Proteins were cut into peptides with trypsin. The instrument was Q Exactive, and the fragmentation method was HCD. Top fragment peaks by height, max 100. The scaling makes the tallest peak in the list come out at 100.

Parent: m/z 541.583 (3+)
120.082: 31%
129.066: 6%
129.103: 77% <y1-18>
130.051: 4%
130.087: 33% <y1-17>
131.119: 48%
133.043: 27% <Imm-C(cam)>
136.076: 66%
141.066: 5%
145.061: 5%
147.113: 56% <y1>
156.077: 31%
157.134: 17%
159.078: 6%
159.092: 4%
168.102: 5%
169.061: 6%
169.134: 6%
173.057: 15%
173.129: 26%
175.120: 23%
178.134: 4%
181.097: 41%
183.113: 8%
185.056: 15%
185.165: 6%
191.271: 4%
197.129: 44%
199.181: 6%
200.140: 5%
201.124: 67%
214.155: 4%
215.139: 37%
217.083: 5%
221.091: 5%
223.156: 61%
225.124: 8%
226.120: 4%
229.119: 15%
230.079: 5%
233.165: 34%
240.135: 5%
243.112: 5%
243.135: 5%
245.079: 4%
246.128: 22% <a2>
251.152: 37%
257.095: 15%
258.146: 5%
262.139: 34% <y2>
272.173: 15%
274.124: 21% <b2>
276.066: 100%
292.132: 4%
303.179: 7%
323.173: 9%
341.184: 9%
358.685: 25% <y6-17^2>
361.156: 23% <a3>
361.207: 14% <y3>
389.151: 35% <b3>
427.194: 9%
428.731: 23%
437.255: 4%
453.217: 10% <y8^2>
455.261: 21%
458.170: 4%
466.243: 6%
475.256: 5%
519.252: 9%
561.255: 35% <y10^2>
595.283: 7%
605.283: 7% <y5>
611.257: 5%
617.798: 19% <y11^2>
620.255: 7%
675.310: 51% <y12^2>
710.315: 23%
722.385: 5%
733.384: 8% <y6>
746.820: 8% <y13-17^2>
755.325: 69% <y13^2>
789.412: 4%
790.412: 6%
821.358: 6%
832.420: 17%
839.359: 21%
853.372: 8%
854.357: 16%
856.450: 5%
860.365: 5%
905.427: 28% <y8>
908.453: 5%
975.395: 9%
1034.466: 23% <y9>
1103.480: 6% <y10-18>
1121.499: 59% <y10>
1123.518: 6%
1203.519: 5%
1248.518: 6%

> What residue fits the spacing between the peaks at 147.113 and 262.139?
The peaks are 115.026 apart, matching aspartate (D) with residue mass 115.027.

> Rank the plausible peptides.
IC[Carbamidomethyl]DISEGDKEDVDK 0.99

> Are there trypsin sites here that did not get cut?
Number missed: 1, directly after K9.

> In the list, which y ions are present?
y1, y2, y3, y5, y6, y8, y9, y10, y11, y12 and y13.